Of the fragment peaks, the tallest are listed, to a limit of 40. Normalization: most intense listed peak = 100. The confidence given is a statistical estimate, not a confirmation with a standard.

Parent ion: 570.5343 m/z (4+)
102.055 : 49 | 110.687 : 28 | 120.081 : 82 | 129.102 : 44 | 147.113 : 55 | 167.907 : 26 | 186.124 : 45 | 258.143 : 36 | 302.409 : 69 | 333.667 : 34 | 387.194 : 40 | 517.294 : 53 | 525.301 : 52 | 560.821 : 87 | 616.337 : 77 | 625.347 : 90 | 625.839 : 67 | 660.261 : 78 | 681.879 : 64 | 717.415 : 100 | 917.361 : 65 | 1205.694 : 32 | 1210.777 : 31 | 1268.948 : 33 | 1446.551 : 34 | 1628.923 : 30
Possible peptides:
1) TEHYEEQIEAFK[+57.0215]SIIQEK - 40%
Matched peaks:
| m/z | ion |
|---|---|
| 102.055 | imm E |
| 120.081 | imm F |
| 129.102 | y1-H2O |
| 147.113 | y1 |
| 258.143 | y2-H2O |
| 517.294 | y4 |
| 525.301 | y8^2+ |
| 560.821 | y9^2+ |
| 616.337 | y10-H2O^2+ |
| 625.347 | y10^2+ |
| 660.261 | b5 |
| 681.879 | y11^2+ |
| 717.415 | y6 |
| 917.361 | b7 |

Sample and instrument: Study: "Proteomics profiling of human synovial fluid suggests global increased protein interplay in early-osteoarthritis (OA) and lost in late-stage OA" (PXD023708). Sample origin: Homo sapiens. Sample conditions: material: synovial fluid; clinical group: knee osteoarthritis. Enzyme used for proteolysis: trypsin. Recorded with HCD fragmentation (instrument: Q Exactive HF-X).